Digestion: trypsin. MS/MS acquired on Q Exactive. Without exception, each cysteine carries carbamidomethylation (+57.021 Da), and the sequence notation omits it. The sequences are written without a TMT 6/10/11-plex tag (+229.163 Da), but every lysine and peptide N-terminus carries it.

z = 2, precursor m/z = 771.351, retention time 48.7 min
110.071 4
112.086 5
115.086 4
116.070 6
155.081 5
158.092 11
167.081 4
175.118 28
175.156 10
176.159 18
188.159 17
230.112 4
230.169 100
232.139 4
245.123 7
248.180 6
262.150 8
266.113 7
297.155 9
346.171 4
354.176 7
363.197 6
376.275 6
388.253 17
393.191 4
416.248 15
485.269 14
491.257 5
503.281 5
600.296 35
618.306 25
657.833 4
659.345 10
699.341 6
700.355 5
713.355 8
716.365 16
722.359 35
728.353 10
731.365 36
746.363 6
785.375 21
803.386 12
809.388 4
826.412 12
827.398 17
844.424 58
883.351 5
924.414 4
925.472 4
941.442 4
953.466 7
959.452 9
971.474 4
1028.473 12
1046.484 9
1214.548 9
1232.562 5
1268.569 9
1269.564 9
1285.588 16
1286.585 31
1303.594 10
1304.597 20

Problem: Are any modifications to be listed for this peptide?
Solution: Modified: yes (phosphorylation on S2).

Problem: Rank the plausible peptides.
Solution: WS[+79.9663]DQGPAQTSR
Estimated probability: 99%

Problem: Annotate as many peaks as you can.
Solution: 112.086 [imm. R-NH3], 155.081 [internal GP], 158.092 [y1-NH3], 175.118 [y1], 230.112 [internal QT], 230.169 [cleaved tag], 245.123 [y2-NH3], 262.150 [y2], 297.155 [internal PAQ], 346.171 [y3-NH3], 354.176 [internal QGPA], 363.197 [y3], 388.253 [a1], 416.248 [b1], 485.269 [b2-H3PO4], 491.257 [y4], 600.296 [b3-H3PO4], 659.345 [y6], 699.341 [y7-NH3], 716.365 [y7], 722.359 [parent-H3PO4(2+)], 728.353 [b4-H3PO4], 785.375 [b5-H3PO4], 826.412 [y8-H2O], 827.398 [y8-NH3], 844.424 [y8], 883.351 [b5], 941.442 [y9-H2O], 953.466 [b7-H3PO4], 959.452 [y9], 1028.473 [y10-H3PO4]

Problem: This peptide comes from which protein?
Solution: 182 kDa tankyrase-1-binding protein (TNKS1BP1, Q9C0C2), residues 1532 to 1542.

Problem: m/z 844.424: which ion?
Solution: The ion at m/z 844.424 is y8, corresponding to the last 8 residues (QGPAQTSR), charge 1+.

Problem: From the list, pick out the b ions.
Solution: b1 and b5.